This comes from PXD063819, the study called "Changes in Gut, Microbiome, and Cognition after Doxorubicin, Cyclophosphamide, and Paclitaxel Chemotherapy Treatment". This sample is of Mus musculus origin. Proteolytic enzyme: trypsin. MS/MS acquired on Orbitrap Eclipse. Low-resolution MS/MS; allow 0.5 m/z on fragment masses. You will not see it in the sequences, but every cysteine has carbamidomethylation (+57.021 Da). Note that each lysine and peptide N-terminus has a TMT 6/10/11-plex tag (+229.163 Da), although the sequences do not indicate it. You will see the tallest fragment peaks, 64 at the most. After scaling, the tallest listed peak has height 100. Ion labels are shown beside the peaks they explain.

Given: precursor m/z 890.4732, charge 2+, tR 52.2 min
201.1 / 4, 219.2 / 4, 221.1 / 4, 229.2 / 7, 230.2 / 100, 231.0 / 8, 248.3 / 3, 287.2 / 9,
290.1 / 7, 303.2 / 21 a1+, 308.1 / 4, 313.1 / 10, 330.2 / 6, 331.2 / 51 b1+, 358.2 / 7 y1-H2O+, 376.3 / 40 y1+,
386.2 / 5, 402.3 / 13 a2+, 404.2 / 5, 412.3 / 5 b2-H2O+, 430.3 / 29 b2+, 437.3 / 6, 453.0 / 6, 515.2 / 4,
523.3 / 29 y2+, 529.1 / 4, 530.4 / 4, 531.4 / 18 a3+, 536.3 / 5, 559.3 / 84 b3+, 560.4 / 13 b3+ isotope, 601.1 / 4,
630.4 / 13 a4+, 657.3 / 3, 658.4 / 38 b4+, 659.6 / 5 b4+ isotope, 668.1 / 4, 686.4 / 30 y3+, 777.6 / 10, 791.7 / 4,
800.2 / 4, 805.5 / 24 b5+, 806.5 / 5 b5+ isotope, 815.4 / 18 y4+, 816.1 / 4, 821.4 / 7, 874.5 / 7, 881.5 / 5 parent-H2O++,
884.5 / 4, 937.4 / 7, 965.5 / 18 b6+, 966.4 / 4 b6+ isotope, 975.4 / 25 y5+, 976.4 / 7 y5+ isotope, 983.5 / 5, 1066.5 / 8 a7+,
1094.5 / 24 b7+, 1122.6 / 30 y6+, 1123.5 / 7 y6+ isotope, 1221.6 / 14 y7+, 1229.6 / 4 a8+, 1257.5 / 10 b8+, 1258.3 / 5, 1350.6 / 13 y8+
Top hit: TVEVFCEYFK
Conf.: 0.99
Molecular formula: C78[13C]8H128N14[15N]2O22S
Theoretical neutral mass: 1778.9319 Da
Mass error: -0.0 ppm
Share of listed intensity explained: 69%
Bonds covered: 9 of 9
Protein: AP-1 complex subunit mu-2 (Ap1m2, Q9WVP1)
Residues: 87-96
Species: Mus musculus
Observed mass: 1778.932 Da
Order not shown by the fragments: none